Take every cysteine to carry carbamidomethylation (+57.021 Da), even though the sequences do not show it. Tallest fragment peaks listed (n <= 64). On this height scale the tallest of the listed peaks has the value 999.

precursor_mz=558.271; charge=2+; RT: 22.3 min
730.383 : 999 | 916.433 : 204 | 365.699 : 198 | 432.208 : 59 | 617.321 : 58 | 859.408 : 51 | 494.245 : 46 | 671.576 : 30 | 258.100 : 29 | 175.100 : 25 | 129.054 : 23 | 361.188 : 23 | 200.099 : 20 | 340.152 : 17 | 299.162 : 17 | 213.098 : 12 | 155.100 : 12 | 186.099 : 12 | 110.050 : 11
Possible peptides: {"GAAGEP[Oxidation]GKAGER": "very weak, 35%"}
Precursor neutral mass: 1114.527 Da
Peak labels:
ion	m/z
b_3+	200.10
y_3+	361.19
y_7++	365.70
y_10++	494.25
y_7+	730.38
y_9+	916.43

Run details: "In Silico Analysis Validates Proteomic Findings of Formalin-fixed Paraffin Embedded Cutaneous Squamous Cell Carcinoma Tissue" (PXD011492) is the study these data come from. Sampled organism(s): Homo sapiens. Conditions of this sample: material: skin tissue, formalin-fixed paraffin-embedded, laser-capture microdissected; clinical group: normal skin. Protease used: trypsin. Measurements were performed with LTQ Orbitrap as the instrument.